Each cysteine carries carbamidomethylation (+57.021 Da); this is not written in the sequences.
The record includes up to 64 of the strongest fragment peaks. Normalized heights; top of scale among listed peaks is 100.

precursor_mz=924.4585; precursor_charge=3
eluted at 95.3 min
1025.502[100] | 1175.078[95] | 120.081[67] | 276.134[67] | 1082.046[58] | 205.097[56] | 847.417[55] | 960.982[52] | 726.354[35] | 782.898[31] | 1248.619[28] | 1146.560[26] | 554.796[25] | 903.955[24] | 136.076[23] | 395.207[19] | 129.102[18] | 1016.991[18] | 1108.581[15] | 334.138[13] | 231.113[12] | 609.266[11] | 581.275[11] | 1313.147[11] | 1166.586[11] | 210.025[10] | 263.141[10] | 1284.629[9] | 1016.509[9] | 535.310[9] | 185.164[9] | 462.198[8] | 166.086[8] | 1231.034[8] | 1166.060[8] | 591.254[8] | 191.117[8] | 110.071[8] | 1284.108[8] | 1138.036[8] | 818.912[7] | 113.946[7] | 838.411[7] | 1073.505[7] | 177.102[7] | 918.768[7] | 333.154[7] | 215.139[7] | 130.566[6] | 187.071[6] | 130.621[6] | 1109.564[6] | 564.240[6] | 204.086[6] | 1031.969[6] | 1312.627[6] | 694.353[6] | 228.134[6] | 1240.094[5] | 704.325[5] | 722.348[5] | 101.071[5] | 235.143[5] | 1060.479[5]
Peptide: FGAFGEIENIELPMDTKTNERRGF - 90%
Elemental formula: C122H187N33O39S
Theoretical neutral mass: 2770.3385 Da
Share of listed intensity explained: 76%
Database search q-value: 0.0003
Protein: Heterogeneous nuclear ribonucleoprotein D-like (HNRNPDL, O14979)
Protein's organism: Homo sapiens
Neutral mass: 2770.354 Da
Fragment annotation: y17²⁺ at 1025.502, y20²⁺ at 1175.078, Imm-F at 120.081, b3 at 276.134, y18²⁺ at 1082.046, b2 at 205.097, y14²⁺ at 847.417, y16²⁺ at 960.982, y12²⁺ at 726.354, y13²⁺ at 782.898, y21²⁺ at 1248.619, y19²⁺ at 1146.560, y9²⁺ at 554.796, y15²⁺ at 903.955, y17-NH3²⁺ at 1016.991, y9 at 1108.581, int(FGE) at 334.138, b6 at 609.266, a6 at 581.275, y4 at 535.310, y1 at 166.086, y20-H2O²⁺ at 1166.060, b6-H2O at 591.254, y14-H2O²⁺ at 838.411, a2 at 177.102, p-NH3³⁺ at 918.768, int(GAFG) at 333.154, int(GE) at 187.071, y23²⁺ at 1312.627, a7 at 694.353, int(NI) at 228.134, y21-NH3²⁺ at 1240.094, b7 at 722.348

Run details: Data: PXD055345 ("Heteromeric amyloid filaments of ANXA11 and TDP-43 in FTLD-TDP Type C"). The sample was obtained from Homo sapiens. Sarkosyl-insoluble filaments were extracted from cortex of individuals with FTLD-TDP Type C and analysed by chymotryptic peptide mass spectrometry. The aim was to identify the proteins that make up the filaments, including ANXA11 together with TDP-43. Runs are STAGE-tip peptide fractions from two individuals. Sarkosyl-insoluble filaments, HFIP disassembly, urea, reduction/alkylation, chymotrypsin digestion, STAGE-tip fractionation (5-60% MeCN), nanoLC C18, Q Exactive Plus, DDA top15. The sample: material: prefrontal cortex, sarkosyl-insoluble filament extract; clinical group: FTLD-TDP type C; extract: sarkosyl-insoluble, chymotrypsin digest; fraction: 1. Proteins were cut into peptides with chymotrypsin. Which instrument and fragmentation? Q Exactive Plus and HCD.